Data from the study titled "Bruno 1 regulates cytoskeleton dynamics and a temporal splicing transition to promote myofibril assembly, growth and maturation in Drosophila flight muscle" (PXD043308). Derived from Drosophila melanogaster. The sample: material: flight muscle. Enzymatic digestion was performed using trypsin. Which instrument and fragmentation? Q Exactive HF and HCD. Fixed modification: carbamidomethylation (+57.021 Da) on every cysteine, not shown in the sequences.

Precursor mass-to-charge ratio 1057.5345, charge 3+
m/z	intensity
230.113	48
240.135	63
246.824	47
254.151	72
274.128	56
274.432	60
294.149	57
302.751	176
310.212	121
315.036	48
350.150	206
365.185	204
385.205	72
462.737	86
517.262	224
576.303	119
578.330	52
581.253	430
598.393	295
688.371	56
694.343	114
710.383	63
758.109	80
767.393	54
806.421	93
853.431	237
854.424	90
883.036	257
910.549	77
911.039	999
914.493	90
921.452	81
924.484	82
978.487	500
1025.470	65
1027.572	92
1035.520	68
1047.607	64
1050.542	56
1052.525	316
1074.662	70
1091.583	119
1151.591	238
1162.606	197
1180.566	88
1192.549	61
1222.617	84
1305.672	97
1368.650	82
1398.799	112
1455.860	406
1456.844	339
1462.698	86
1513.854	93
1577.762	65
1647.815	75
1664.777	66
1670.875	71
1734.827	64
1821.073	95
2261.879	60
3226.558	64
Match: PVSTPEEIAQVATISANGDQAIGNLISEAM[+15.9949]K [0.99]
Modified residues: oxidation on M30
Formula: C134H224N36O50S
Calculated monoisotopic mass: 3169.5813 Da
Intensity explained: 40%
Backbone bonds with an ion: 16 of 30
Protein's organism: Drosophila melanogaster
Precursor neutral mass: 3169.582 Da
Order taken from the database: P1-T4, P5-I8, T13-I14, A16-N17, G18-Q20, G23-L25, S27-E28, M30-K31
Fragment assignments:
* 294.15 = y2
* 365.19 = y3
* 581.25 = y5
* 694.34 = y6
* 978.49 = y9
* 1091.58 = y10
* 1162.61 = y11
* 1462.70 = y14
* 1647.82 = y16
* 1734.83 = y17
* 385.21 = b4
* 853.43 = b8
* 924.48 = b9
* 1052.53 = b10
* 1151.59 = b11
* 1222.62 = b12
* 517.26 = y5-CH4SO
* 914.49 = y9-CH4SO
* 1027.57 = y10-CH4SO
* 1035.52 = b10-NH3
* 1305.67 = b13-H2O